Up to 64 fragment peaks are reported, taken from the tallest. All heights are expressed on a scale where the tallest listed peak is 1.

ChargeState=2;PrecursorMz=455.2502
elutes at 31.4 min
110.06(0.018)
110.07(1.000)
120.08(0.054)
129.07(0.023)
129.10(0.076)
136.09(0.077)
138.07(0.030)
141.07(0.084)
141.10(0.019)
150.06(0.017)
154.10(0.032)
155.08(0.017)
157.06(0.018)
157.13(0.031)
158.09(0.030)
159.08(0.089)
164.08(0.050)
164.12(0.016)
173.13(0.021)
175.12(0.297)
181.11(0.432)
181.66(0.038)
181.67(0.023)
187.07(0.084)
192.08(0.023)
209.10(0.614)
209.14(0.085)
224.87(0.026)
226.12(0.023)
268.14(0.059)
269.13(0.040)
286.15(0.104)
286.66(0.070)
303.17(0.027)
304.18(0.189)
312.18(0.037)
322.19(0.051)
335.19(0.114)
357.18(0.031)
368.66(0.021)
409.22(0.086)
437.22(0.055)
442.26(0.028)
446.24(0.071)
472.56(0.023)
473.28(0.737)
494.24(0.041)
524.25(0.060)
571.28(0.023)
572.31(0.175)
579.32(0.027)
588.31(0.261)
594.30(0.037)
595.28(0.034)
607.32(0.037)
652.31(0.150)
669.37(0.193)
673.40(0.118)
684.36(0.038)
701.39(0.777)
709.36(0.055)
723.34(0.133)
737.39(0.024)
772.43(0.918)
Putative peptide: HALDGIQR (confidence 99%)
Error: +3.3 ppm | Explained intensity: 71% | Bonds covered: 7 of 7 | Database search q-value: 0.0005 | Protein: Multifunctional 2-oxoglutarate metabolism enzyme (kgd, P9WIS5) | Residues: 1059-1066 | Organism: Mycobacterium tuberculosis | Residues the ladder does not order: none
Identified fragments: y1 at 175.12, y2 at 303.17, y4 at 473.28, y5 at 588.31, y6 at 701.39, y7 at 772.43, b2 at 209.10, b3 at 322.19, b4 at 437.22, b5 at 494.24, b6 at 607.32, y1-17 at 158.09, y2-17 at 286.15, y5-17 at 571.28, b3-18 at 304.18, a2 at 181.11, a4 at 409.22, a6 at 579.32, precursor-18(2+) at 446.24, ALDG internal at 357.18, imm(H) at 110.07

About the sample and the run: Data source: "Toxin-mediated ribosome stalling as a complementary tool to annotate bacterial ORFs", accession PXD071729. Sample from Mycobacterium tuberculosis H37Rv. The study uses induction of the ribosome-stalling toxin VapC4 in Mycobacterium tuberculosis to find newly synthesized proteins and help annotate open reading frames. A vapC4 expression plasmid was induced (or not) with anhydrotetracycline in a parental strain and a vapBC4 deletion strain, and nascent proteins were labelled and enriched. Proteins were subjected to digestion with trypsin. MS used: Orbitrap Eclipse.